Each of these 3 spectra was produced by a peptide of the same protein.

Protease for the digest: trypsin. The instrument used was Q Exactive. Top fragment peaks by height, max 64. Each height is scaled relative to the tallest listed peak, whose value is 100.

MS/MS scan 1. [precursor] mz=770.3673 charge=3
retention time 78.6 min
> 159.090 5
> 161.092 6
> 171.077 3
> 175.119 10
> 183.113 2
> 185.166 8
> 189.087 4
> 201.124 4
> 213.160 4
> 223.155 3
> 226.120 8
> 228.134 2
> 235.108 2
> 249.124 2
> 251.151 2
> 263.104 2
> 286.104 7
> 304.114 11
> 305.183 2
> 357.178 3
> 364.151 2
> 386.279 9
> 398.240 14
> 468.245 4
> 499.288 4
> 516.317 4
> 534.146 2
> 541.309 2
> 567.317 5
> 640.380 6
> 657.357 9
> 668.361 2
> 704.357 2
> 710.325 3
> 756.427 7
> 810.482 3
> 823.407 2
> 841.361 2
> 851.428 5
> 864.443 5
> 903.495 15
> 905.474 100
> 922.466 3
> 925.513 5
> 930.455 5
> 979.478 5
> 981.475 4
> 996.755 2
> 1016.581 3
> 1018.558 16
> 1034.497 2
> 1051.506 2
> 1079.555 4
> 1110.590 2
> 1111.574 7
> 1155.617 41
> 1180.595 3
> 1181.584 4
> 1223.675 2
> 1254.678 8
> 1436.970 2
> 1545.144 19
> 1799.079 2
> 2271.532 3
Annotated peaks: 175.119 y1; 516.317 y4; 905.474 y7; 1018.558 y8; 1155.617 y9; 1254.678 y10; 864.443 y14^2; 189.087 b2; 304.114 b3; 499.288 y4-NH3; 171.077 b2-H2O; 286.104 b3-H2O; 161.092 a2; 223.155 int(HI-CO); 235.108 int(DF-CO); 251.151 int(HI); 263.104 int(DF); 159.090 immonium W
First choice: TSDFMTADWVHIPYEILDR
Match confidence: confident

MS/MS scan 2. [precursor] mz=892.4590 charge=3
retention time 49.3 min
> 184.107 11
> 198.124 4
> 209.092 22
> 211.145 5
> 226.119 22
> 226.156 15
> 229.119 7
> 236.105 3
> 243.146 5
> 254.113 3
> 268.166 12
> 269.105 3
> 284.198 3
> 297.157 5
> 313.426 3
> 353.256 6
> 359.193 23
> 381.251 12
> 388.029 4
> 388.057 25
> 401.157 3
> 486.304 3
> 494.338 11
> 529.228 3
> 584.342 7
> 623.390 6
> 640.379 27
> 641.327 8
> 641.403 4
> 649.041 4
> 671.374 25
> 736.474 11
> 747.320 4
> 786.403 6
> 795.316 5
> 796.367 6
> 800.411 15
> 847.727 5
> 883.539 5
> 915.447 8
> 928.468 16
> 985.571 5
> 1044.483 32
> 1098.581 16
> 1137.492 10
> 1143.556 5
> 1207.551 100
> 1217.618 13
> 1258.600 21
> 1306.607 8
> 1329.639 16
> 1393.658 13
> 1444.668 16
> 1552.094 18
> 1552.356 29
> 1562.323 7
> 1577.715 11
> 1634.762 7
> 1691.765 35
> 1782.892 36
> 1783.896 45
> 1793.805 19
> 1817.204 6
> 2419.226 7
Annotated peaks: 359.193 y3; 584.342 y5; 671.374 y6; 786.403 y7; 915.447 y8; 1044.483 y9; 1207.551 y10; 1306.607 y11; 1393.658 y12; 1634.762 y15; 1691.765 y16; 243.146 b2; 623.390 b6; 736.474 b7; 883.539 b8; 226.119 b2-NH3; 268.166 int(PIG); 284.198 int(IGI); 381.251 int(PIGI); 494.338 int(PIGII); 641.403 int(PIGIIF)
First choice: NKPIGIIFTGGPSSVYEEDSPKPDK
Match confidence: confident

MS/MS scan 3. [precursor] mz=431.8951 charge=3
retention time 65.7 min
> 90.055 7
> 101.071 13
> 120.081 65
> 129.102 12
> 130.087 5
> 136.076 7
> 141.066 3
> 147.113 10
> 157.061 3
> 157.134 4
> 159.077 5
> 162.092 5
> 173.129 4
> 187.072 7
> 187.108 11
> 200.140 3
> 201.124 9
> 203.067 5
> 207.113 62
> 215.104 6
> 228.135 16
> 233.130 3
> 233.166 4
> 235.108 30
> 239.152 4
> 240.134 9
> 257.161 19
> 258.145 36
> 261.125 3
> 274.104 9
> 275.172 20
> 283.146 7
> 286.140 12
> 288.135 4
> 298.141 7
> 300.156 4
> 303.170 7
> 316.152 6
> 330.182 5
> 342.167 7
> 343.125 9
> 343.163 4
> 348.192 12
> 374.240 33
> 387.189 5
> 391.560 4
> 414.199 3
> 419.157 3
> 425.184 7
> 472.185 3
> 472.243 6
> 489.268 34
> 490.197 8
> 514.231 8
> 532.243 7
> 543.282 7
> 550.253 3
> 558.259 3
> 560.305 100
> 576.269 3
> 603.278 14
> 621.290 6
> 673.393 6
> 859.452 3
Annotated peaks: 147.113 y1; 275.172 y2; 374.240 y3; 489.268 y4; 560.305 y5; 673.393 y6; 859.452 y8; 235.108 b2; 348.192 b3; 550.253 b5; 621.290 b6; 129.102 y1-H2O; 130.087 y1-NH3; 257.161 y2-H2O; 258.145 y2-NH3; 472.243 y4-NH3; 543.282 y5-NH3; 330.182 b3-H2O; 532.243 b5-H2O; 603.278 b6-H2O; 207.113 a2; 159.077 int(DA-CO); 173.129 int(LS-CO); 187.072 int(DA); 187.108 int(DV-CO); 200.140 int(VQ-CO); 201.124 int(LS); 203.067 int(SD); 215.104 int(DV); 228.135 int(VQ); 274.104 int(SDA); 286.140 int(ADV); 298.141 int(LSD-H2O); 300.156 int(DAI); 316.152 int(LSD); 343.163 int(DVQ); 387.189 int(LSDA); 414.199 int(ADVQ); 101.071 immonium Q; 120.081 immonium F
First choice: SFLSDAIADVQK
Match confidence: confident

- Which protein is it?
  GMP synthase [glutamine-hydrolyzing] (guaA, A0AAE6M8Q4, Treponema phagedenis).

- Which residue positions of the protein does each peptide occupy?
  NKPIGIIFTGGPSSVYEEDSPKPDK (46-70), SFLSDAIADVQK (201-212), TSDFMTADWVHIPYEILDR (463-481).

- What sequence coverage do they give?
  56/511 residues (11%).